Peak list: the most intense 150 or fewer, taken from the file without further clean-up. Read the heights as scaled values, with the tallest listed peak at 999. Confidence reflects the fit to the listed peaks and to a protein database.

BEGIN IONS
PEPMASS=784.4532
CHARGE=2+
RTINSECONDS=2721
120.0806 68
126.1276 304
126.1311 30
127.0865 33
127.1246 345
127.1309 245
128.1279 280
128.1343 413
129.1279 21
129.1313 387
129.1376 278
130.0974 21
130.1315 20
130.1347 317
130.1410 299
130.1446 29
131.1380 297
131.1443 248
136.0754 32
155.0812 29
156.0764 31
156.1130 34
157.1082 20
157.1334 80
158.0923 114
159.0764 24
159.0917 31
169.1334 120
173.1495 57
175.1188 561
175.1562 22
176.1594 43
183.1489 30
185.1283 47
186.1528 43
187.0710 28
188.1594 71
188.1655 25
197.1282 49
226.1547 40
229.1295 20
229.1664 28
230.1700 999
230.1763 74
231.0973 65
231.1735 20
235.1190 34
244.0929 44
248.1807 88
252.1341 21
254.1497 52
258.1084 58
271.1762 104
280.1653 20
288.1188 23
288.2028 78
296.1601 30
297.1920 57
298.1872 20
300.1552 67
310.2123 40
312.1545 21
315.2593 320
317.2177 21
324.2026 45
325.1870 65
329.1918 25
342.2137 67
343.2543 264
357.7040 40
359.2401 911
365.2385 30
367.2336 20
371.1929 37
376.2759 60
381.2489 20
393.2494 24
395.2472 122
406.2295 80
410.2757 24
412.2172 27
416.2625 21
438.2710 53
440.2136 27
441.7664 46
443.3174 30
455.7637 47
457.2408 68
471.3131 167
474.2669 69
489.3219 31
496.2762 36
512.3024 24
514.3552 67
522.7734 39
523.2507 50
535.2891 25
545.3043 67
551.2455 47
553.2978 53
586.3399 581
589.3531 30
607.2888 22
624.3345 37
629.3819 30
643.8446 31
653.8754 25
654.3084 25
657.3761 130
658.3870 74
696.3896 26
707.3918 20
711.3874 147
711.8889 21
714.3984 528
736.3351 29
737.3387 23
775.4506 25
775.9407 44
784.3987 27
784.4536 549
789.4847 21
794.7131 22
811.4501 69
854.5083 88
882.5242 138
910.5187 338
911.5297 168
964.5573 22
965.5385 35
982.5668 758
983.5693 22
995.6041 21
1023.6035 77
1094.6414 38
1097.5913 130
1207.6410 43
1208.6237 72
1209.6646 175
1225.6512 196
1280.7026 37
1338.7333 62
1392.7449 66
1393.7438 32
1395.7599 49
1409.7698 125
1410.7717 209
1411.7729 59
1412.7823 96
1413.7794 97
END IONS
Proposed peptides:
  [+229.1629]-IQDAGPVLADALR | 99%
Calculated monoisotopic mass: 1566.8932 Da
Share of listed intensity explained: 79%
Observed mass: 1566.892 Da
Order not shown by the fragments: none
Ion assignments: 126.1276 reporter ion, 126.1311 reporter ion, 127.0865 internal-GP-CO, 127.1246 reporter ion, 127.1309 reporter ion, 128.1279 reporter ion, 128.1343 reporter ion, 129.1279 reporter ion, 129.1313 reporter ion, 129.1376 reporter ion, 130.1315 reporter ion, 130.1347 reporter ion, 130.1410 reporter ion, 130.1446 reporter ion, 131.1380 reporter ion, 131.1443 reporter ion, 155.0812 internal-GP, 157.1082 y1-H2O, 157.1334 internal-LA-CO, 158.0923 y1-NH3, 159.0764 internal-DA-CO, 169.1334 internal-PV-CO, 175.1188 y1, 185.1283 internal-LA, 187.0710 internal-DA, 197.1282 internal-PV, 230.1700 intact tag, 231.1735 intact tag M+1, 244.0929 internal-QD, 254.1497 internal-GPV, 258.1084 internal-ADA, 271.1762 y2-NH3, 288.2028 y2, 300.1552 internal-LAD, 310.2123 internal-PVL, 315.2593 a1, 325.1870 internal-AGPV, 342.2137 y3-NH3, 343.2543 b1, 359.2401 y3, 367.2336 internal-GPVL, 371.1929 internal-LADA, 381.2489 internal-PVLA, 443.3174 a2, 457.2408 y4-NH3, 471.3131 b2, 474.2669 y4, 496.2762 internal-PVLAD, 545.3043 y5, 586.3399 b3, 629.3819 a4, 657.3761 b4, 696.3896 b5-H2O, 714.3984 b5, 775.4506 precursor-H2O²⁺, 775.9407 precursor-NH3²⁺, 784.4536 precursor²⁺, 811.4501 b6, 854.5083 y8, 882.5242 a7, 910.5187 b7, 911.5297 b7 M+1, 964.5573 y10-H2O, 965.5385 y10-NH3, 982.5668 y10, 983.5693 y10 M+1, 995.6041 a8, 1023.6035 b8, 1094.6414 b9, 1097.5913 y11, 1207.6410 y12-H2O, 1208.6237 y12-NH3, 1209.6646 b10, 1225.6512 y12, 1280.7026 b11

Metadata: The sample material stems from Rattus norvegicus. The sample: material: whole brain. Protease: trypsin. Spectra from Orbitrap Fusion, fragmentation method HCD.